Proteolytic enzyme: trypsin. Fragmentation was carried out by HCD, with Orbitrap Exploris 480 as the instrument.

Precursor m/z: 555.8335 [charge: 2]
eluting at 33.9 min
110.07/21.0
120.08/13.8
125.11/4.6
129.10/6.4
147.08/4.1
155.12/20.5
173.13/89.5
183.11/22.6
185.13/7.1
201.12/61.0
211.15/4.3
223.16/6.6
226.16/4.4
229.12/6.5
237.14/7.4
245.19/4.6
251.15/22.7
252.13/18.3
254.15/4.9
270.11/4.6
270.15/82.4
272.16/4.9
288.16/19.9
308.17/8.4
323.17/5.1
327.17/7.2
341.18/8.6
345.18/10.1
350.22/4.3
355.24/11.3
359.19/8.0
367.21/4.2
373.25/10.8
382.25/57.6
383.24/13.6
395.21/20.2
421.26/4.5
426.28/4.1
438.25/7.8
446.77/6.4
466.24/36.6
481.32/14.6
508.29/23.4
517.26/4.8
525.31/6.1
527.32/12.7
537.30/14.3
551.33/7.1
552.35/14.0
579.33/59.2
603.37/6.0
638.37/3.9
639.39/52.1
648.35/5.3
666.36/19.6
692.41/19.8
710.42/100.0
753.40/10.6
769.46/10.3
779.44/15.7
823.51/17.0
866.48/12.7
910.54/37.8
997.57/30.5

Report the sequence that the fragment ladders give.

Precursor m/z 555.8335, charge 2+, neutral mass 1109.652 Da.

The y-ion series, read from the C-terminus, with a start of 19.018 (water plus a proton):
y2 245.19: +226.17 = possibly L/I + L/I
y3 382.25: +137.06 = H
y4 481.32: +99.07 = V
y5 552.35: +71.03 = A
y6 639.39: +87.04 = S
y7 710.42: +71.03 = A
y8 823.51: +113.09 = L/I
y9 910.54: +87.03 = S
y10 997.57: +87.03 = S
The gap from the last y ion to the whole peptide (MH+) is 113.09, which corresponds to L/I

b ladder, read from the N-terminal end, beginning with a proton (1.007):
b2 201.12: +200.11 = a gap that could be L/I + S, or T + V
b3 288.16: +87.04 = S
b 866.48: +578.32 = a gap that this step does not resolve
(MH+ - H2O) less the final b ion: 226.17 = possibly L/I + L/I

What the steps support is LSSLASAVH{226.17}; they leave the rest open. Mass does not tell L from I, so L stands for either.

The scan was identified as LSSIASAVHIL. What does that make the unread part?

226.17: IL, 226.168 by calculation
The peptide's calculated mass is 1109.644 Da.

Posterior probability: 0.99
Peak assignments:
  110.07 Imm-H
  173.13 a2+
  183.11 b2-H2O+
  185.13 internal IA
  201.12 b2+
  223.16 internal HI-CO
  237.14 internal VH
  245.19 y2+
  251.15 internal HI
  254.15 internal SIA-H2O
  270.15 b3-H2O+
  272.16 internal SIA
  288.16 b3+
  308.17 internal AVH
  350.22 internal VHI
  359.19 internal SSIA
  382.25 y3+
  395.21 internal SAVH
  421.26 internal AVHI
  446.77 y9-H2O++
  481.32 y4+
  552.35 y5+
  639.39 y6+
  692.41 y7-H2O+
  710.42 y7+
  823.51 y8+
  866.48 b9+
  910.54 y9+
  997.57 y10+